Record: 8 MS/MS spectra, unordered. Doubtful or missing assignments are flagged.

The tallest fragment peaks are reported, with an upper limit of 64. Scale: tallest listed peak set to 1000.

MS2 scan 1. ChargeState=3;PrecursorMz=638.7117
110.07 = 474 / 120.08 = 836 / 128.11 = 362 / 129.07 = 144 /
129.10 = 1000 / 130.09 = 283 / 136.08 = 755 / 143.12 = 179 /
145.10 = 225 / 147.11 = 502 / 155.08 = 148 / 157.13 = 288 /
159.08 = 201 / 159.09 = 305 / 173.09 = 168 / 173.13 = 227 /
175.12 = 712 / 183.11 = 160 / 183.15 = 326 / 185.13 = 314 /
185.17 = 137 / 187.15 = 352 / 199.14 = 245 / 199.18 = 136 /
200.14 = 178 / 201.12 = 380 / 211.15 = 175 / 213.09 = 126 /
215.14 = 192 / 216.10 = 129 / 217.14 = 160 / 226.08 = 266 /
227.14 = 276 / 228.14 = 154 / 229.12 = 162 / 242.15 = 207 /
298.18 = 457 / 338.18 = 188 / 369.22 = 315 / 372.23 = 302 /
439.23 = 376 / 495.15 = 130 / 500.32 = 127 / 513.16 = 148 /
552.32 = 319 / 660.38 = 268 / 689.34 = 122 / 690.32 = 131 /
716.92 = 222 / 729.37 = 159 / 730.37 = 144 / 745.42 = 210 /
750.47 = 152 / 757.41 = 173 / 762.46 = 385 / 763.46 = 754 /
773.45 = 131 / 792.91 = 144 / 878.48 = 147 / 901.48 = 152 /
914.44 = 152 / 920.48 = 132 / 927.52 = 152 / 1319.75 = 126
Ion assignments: 129.10 [y1-H2O], 147.11 [y1], 110.07 [H immonium], 298.18 [b3], 201.12 [y2-NH3], 128.11 [a1], 369.22 [b4], 372.23 [y4], 130.09 [y1-NH3], 227.14 [b2], 660.38 [y13(2+)], 199.14 [a2], 716.92 [y14(2+)], 242.15 [y5-NH3(2+)], 200.14 [y2-H2O], 228.14 [LGG internal], 750.47 [y7], 500.32 [y5], 1319.75 [y13]
Ranked matches: {"[+42.0106]-LAAAILGGVDQIHIKPGAK": "75%"}

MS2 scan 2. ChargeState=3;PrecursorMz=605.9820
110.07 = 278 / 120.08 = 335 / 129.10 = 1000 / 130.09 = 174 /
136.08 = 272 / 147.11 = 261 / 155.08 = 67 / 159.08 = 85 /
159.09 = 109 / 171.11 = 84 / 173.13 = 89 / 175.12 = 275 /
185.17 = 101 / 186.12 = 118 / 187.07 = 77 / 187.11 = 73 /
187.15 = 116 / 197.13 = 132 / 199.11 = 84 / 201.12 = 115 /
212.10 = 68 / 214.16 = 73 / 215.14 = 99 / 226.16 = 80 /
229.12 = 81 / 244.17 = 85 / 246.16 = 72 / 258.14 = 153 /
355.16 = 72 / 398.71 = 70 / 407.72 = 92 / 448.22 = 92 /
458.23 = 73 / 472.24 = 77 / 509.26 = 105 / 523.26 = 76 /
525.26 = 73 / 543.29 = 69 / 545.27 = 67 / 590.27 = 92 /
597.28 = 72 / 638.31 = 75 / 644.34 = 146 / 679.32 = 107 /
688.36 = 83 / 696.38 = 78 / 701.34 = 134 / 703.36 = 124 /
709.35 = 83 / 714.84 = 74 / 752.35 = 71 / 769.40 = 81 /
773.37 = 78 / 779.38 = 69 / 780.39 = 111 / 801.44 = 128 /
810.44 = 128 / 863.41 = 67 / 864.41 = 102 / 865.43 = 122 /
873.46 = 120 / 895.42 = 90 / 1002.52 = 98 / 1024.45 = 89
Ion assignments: 129.10 [y1-H2O], 147.11 [y1], 130.09 [y1-NH3], 701.34 [b6], 873.46 [y8], 201.12 [y2-NH3], 1002.52 [y9], 472.24 [b8(2+)], 752.35 [y13(2+)], 398.71 [b7-H2O(2+)]
Ranked matches: {"KALC[+57.0215]DP[+15.9949]LEEVREAAAK": "35%", "VHKNTFGC[+57.0215]AGERSKPK": "15%"}

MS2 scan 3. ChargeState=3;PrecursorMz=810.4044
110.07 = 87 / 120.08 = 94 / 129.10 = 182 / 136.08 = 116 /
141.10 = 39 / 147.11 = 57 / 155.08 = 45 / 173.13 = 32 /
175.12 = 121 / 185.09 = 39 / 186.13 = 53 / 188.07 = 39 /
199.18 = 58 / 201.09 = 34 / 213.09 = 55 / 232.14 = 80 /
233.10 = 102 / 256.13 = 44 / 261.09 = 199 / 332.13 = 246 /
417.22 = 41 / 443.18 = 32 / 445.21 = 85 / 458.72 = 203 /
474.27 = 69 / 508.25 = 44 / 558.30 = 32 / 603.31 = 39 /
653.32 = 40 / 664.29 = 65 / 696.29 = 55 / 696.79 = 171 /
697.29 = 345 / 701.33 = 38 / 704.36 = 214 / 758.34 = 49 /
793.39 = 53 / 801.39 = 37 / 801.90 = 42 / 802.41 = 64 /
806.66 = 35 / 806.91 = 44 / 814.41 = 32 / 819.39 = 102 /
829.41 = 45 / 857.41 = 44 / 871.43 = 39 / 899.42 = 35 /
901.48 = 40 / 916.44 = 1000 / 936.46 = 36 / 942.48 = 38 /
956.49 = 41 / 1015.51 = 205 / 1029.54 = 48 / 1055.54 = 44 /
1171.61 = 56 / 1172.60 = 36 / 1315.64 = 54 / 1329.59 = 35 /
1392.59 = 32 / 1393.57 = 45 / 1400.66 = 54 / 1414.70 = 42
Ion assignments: 916.44 [y8], 332.13 [b3], 704.36 [y6], 1015.51 [y9], 458.72 [y8(2+)], 261.09 [b2], 175.12 [y1], 819.39 [y7], 233.10 [a2], 445.21 [b4], 232.14 [y2], 474.27 [y4], 1171.61 [y11], 213.09 [PD internal], 1315.64 [b13], 1400.66 [y14], 1029.54 [b9], 508.25 [y9(2+)], 1414.70 [b14], 417.22 [a4], 901.48 [b8], 603.31 [y5], 185.09 [PD-CO internal], 936.46 [y18(2+)], 201.09 [EA internal], 443.18 [PDTE internal], 558.30 [b5]
Ranked matches: {"MEALISK[+57.0215]AQGGDGVVPDTELEGR": "70%"}

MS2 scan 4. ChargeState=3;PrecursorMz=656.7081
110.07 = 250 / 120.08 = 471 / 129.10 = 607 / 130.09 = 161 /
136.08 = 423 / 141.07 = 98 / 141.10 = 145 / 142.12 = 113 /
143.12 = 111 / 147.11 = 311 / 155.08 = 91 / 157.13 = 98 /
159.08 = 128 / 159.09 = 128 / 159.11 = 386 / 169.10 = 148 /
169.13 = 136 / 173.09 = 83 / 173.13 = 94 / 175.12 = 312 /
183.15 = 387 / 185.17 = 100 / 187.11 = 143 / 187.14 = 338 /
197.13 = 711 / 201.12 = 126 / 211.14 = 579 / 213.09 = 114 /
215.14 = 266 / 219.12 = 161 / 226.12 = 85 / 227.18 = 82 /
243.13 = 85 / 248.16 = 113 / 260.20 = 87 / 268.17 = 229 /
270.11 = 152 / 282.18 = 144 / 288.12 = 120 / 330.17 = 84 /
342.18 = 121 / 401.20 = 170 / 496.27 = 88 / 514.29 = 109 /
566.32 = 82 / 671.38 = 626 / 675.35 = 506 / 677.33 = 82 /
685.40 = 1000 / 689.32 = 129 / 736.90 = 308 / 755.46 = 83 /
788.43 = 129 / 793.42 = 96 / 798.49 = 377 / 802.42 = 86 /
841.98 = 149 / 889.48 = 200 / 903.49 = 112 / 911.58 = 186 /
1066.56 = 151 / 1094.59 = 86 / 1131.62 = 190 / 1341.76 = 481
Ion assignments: 197.13 [b2-H2O], 671.38 [y12(2+)], 129.10 [y1-H2O], 675.35 [y6], 1341.76 [y12], 187.14 [a2], 147.11 [y1], 736.90 [y13(2+)], 215.14 [b2], 268.17 [b3-H2O], 889.48 [y8], 1131.62 [y10], 130.09 [y1-NH3], 841.98 [y15(2+)], 282.18 [APL internal], 788.43 [y7], 201.12 [y4-NH3(2+)], 342.18 [PLM internal], 248.16 [y2], 566.32 [y10(2+)]
Ranked matches: {"ITAPLMPLGK[+57.0215]TLPC[+57.0215]GLTK": "75%"}

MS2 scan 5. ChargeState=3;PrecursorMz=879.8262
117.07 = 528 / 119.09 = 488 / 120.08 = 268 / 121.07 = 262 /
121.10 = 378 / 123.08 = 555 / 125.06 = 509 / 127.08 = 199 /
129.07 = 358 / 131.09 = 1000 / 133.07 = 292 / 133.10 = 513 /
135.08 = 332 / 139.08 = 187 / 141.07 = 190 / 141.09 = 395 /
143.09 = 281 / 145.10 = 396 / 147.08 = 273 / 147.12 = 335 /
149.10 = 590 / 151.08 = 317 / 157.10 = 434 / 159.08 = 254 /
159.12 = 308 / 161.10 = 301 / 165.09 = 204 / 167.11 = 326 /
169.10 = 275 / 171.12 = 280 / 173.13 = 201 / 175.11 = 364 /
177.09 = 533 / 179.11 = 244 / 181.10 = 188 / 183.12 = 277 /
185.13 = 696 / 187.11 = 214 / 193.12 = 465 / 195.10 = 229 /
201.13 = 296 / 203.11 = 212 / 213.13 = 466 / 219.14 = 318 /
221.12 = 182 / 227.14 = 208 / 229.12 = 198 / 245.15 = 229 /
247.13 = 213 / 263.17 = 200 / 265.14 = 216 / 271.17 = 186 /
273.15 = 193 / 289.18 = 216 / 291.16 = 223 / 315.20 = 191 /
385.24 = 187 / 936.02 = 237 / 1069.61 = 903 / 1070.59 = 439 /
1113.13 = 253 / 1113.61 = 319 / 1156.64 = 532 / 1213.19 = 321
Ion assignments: -
Ranked matches: no reliable match

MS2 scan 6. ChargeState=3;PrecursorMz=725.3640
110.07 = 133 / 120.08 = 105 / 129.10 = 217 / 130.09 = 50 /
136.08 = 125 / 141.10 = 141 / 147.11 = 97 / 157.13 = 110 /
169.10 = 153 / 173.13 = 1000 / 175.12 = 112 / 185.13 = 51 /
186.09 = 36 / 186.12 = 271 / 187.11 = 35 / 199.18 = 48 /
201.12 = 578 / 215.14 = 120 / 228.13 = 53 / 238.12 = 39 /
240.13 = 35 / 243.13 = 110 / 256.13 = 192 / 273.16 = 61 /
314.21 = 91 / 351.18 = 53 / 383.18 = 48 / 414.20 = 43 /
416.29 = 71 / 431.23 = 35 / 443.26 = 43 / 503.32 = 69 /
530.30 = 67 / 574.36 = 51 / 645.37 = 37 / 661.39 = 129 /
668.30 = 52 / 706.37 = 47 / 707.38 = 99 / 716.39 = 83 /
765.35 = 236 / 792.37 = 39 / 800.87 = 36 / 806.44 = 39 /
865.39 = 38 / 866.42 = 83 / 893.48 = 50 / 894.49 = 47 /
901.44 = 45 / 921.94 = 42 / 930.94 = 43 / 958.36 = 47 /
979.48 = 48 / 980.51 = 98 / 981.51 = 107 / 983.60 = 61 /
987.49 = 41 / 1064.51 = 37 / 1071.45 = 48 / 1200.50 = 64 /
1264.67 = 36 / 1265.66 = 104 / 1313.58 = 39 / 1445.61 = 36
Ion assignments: 173.13 [a2], 201.12 [b2], 110.07 [H immonium], 661.39 [y6], 136.08 [Y immonium], 215.14 [LE-CO internal], 243.13 [LE internal], 314.21 [b3], 866.42 [y15(2+)], 416.29 [y3], 503.32 [y4], 273.16 [SK[+57.0215] internal], 228.13 [NL internal], 574.36 [y5], 930.94 [y16(2+)], 921.94 [y16-H2O(2+)], 987.49 [y17(2+)], 186.09 [GQ internal], 800.87 [b14(2+)], 431.23 [SASK[+57.0215] internal]
Ranked matches: {"SLLEGQEDHYNNLSASK[+57.0215]VL": "40%"}

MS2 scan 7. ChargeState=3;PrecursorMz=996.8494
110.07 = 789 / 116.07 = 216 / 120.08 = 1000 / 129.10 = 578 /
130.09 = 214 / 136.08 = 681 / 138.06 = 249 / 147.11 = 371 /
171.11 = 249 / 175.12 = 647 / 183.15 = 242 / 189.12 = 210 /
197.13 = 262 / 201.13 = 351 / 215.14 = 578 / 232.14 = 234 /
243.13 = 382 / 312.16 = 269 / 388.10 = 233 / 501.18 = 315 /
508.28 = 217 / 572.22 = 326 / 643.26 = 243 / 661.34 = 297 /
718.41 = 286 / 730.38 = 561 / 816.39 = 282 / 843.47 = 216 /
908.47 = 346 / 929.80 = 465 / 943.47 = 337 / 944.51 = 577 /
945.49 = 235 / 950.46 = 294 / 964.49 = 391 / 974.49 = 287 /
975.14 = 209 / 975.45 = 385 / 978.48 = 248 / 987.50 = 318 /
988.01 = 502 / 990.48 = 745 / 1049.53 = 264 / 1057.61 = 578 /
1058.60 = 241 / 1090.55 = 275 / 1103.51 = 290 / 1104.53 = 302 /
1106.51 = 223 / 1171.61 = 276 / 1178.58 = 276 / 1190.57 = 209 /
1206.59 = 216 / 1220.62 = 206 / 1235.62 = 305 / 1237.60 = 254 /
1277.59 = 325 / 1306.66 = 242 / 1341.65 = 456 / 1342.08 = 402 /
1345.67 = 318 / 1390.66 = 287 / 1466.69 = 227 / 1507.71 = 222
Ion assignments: 110.07 [H immonium], 136.08 [Y immonium], 175.12 [y1], 1057.61 [y10], 944.51 [y9], 730.38 [y7], 929.80 [y24(3+)], 201.13 [b2], 987.50 [y17(2+)], 1345.67 [y23(2+)], 312.16 [PVD internal], 843.47 [y8]
Ranked matches: {"ISPPVDLEYQYM[+15.9949]LEHVITLPSAAQTR with an M+1 precursor": "85%"}
Molecular formula: C134H211N33O42S
Calculated monoisotopic mass: 2986.5110 Da
Bonds covered: 8 of 25
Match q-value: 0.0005

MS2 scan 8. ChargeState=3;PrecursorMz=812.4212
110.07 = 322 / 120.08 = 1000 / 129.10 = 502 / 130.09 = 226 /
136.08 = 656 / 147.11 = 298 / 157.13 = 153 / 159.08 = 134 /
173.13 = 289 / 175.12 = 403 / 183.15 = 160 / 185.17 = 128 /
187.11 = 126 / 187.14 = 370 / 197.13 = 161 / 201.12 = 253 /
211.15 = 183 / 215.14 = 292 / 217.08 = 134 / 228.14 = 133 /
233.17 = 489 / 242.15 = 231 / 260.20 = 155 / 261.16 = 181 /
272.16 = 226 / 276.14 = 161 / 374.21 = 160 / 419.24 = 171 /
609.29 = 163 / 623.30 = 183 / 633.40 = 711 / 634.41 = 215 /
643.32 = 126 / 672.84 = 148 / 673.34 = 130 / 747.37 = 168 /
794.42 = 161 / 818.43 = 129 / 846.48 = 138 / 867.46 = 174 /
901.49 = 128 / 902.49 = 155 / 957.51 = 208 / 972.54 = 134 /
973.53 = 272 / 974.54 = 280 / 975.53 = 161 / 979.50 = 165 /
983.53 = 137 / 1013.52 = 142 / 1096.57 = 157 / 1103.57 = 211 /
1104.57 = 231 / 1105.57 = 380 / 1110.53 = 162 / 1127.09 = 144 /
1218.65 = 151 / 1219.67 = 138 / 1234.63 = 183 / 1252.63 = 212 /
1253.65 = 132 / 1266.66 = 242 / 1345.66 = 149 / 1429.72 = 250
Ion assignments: 120.08 [F immonium], 136.08 [Y immonium], 175.12 [y1], 187.14 [a2], 215.14 [b2], 974.54 [y8], 1429.72 [y11], 1266.66 [y10], 1104.57 [y9 iso1], 1103.57 [y9], 957.51 [y8-NH3], 419.24 [y3], 197.13 [b2-H2O], 846.48 [y7]
Ranked matches: {"LTDTGYLQLYYEQGLEKPFR with an M+1 precursor": "90%"}
Molecular formula: C113H168N26O34
Calculated monoisotopic mass: 2433.2216 Da
Bonds covered: 8 of 19
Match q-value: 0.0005

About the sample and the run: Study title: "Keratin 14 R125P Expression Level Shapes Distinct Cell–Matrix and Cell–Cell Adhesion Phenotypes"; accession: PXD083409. The sample under study is from Homo sapiens. Recorded for this sample: material: integrin adhesion complexes from keratinocytes; time: 72 h culture; extract: DTBP-crosslinked integrin adhesion complex isolation, in-gel trypsin digestion. Enzyme: trypsin. Which instrument? Q Exactive HF.